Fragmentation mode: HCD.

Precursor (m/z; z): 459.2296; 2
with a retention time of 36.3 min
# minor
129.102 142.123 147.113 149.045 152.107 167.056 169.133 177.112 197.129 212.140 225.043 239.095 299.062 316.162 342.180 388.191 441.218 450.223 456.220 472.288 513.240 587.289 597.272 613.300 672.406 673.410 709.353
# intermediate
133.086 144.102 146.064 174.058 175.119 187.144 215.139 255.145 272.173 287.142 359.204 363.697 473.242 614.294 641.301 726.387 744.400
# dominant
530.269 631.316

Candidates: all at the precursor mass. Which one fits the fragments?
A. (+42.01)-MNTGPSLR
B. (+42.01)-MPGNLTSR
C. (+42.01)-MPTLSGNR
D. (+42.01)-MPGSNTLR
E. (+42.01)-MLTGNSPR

Answer: E, (+42.01)-MLTGNSPR.

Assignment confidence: 99%
Explained peaks: 175.12 y(1) | 272.17 y(2) | 359.20 y(3) | 473.24 y(4) | 530.27 y(5) | 631.32 y(6) | 316.16 y(6)(2+) | 744.40 y(7) | 174.06 b(1) | 287.14 b(2) | 388.19 b(3) | 255.15 y(2)-17 | 342.18 y(3)-17 | 456.22 y(4)-17 | 513.24 y(5)-17 | 613.30 y(6)-18 | 614.29 y(6)-17 | 726.39 y(7)-18 | 363.70 y(7)-18(2+) | 146.06 a(1) | 450.22 parent-18(2+) | 187.14 internal-LT-28 | 197.13 internal-LT-18 | 215.14 internal-LT